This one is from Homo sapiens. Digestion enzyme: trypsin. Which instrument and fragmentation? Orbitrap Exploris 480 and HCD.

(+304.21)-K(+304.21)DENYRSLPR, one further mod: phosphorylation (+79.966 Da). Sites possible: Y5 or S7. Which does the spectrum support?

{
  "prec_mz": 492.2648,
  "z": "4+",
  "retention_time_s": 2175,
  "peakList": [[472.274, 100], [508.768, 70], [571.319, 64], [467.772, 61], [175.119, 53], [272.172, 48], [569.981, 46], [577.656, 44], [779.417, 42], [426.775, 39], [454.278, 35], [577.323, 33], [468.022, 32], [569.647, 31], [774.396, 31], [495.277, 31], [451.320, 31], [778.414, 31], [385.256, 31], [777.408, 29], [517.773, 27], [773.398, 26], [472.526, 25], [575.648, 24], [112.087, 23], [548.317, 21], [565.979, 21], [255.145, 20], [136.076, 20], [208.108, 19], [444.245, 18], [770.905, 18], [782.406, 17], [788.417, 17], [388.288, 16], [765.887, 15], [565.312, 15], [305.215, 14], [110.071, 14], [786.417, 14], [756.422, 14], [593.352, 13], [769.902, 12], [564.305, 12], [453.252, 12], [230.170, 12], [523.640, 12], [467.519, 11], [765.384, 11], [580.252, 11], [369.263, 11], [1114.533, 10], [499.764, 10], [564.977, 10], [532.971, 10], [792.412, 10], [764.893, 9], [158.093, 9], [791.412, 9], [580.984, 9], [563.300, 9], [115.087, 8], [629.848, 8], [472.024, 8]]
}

The site is S7, that is, (+304.21)-K(+304.21)DENYRS(+79.97)LPR. b6^3+ at 472.274 and b5^2+ at 629.848 can be matched with the modification on S7, but not with it on Y5.

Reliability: almost certain, 99%
Peaks accounted for: immonium R-17 = 112.087, immonium Y = 136.076, y1-17 = 158.093, y1 = 175.119, y2-17 = 255.145, y2 = 272.172, whole tag = 305.215, b1^2+ = 369.263, y3 = 385.256, b2^2+ = 426.775, y7-98^2+ = 444.245, y4-98 = 454.278, parent-98^4+ = 467.772, parent-98^4+ 13C = 468.022, b6^3+ = 472.274, y8-98^2+ = 508.768, b4^2+ = 548.317, b5^2+ = 629.848